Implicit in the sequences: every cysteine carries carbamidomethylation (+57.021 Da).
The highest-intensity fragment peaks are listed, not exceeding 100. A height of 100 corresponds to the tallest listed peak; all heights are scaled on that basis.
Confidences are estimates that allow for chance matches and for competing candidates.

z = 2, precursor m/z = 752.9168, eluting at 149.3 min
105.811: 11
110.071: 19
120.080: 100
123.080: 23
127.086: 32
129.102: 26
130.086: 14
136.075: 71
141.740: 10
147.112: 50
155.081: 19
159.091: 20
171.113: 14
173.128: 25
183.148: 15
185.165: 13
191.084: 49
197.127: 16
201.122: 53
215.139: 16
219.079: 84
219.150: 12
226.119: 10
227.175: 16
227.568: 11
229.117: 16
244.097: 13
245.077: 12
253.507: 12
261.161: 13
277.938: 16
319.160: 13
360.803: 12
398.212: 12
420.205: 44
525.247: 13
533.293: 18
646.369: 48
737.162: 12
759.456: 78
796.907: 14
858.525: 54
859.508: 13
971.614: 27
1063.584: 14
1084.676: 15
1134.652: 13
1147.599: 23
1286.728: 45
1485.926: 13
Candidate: M[+15.9949]ASDLLVLLLTGDK - confident, 99%
Modified residues: oxidation on M1
Elemental formula: C66H117N15O22S
Calculated monoisotopic mass: 1503.8218 Da
Backbone bonds with an ion: 9 of 13
Taxon: Mytilus edulis
Observed mass: 1503.819 Da
Order not fixed by the main ion series: M1-A2, S3-L5, G12-D13
Peak annotations: 129.10 (y1-H2O+), 130.09 (y1-NH3+), 147.11 (y1+), 155.08 (b2-CH4SO+), 191.08 (a2+), 219.08 (b2+), 319.16 (y3+), 420.21 (y4+), 533.29 (y5+), 646.37 (y6+), 759.46 (y7+), 858.53 (y8+), 971.61 (y9+)

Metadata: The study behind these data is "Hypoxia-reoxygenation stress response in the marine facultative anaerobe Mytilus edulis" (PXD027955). The biological material was derived from Mytilus edulis. enzyme=trypsin. Instrument of acquisition: Q Exactive.